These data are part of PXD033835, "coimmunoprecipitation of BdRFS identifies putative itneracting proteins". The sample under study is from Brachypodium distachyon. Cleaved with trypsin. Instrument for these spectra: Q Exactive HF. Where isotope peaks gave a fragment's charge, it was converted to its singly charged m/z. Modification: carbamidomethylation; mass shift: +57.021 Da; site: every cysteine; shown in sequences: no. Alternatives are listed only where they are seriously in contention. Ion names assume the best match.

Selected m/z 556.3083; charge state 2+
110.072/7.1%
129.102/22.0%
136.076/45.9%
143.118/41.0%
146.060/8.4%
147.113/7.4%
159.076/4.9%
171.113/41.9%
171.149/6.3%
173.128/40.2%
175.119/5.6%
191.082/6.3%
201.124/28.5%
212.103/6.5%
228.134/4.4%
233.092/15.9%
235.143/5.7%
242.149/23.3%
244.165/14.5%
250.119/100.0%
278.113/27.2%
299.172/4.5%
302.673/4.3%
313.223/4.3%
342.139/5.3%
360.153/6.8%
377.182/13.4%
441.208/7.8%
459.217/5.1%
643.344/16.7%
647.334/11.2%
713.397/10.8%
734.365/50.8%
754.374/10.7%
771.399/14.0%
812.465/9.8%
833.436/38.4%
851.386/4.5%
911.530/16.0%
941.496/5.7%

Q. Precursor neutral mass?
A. 1110.602 Da; that is (m/z − 1.00728) times 2.

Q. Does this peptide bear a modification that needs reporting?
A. Nope.

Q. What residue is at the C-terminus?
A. It is lysine (K).

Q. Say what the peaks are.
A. 129.102 -> y1-H2O, 143.118 -> a2, 147.113 -> y1, 171.113 -> b2, 242.149 -> b3, 244.165 -> y2, 299.172 -> internal-AVQ, 643.344 -> y6, 754.374 -> y7-NH3, 771.399 -> y7, 941.496 -> y9

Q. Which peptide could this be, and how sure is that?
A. AVAVQAEAQPK
Assignment confidence: 99%
Close rivals: none close

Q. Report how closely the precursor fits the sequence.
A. Theoretical m/z = 556.3089, thus error = -1.1 ppm.

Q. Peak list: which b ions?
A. b2 and b3.